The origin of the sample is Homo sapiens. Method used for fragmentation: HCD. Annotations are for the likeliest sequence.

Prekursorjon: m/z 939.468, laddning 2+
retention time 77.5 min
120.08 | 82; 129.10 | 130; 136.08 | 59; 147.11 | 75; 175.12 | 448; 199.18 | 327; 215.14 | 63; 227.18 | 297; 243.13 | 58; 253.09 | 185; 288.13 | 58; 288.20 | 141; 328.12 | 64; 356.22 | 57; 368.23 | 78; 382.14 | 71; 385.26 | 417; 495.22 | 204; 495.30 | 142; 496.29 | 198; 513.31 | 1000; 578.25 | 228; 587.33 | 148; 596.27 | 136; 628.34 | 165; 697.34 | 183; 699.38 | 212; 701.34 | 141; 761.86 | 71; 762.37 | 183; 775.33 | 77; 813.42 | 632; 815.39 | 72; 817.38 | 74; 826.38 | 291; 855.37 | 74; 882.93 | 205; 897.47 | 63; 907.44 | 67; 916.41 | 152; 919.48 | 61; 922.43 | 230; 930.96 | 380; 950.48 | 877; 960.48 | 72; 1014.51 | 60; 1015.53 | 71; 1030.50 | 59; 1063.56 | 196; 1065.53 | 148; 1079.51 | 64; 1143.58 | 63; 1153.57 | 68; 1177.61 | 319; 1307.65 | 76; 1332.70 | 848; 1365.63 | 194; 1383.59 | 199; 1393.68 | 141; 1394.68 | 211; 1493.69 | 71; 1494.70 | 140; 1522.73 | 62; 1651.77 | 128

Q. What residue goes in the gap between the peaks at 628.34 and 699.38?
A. Measured gap 71.04 versus residue mass 71.04: a match to alanine (A).

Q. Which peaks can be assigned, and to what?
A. y4 (513.31); y8 (950.48); y7 (813.42); y1 (175.12); y3 (385.26); prec-17(2+) (930.96); a2 (199.18); y10 (1177.61); b2 (227.18); y14(2+) (826.38); y6 (699.38); y12 iso1 (1394.68); y15(2+) (882.93); y4-17 (496.29); y9 (1063.56); b12 (1365.63); y12(2+) (697.34); y5 (628.34); b9 (1065.53); y4-18 (495.30); y2 (288.20); b6 (701.34); y12 (1393.68); y14 (1651.77); y3-17 (368.23); y14-18(2+) (817.38); b7 (815.39); b13 (1493.69); y13(2+) (761.86); int LE-28 (215.14); y13 (1522.73); int LE (243.13); b3 (356.22)

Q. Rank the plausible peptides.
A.
  ILEESENLHNADQPLR (confidence 0.99)

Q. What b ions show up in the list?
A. b2, b3, b6, b7, b9, b12 and b13.

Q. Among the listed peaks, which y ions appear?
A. y1, y2, y3, y4, y5, y6, y7, y8, y9, y10, y12, y13, y14 and y15.

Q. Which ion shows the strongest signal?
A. The signal at m/z 513.31 is annotated y4: the last 4 residues (QPLR), charge 1+.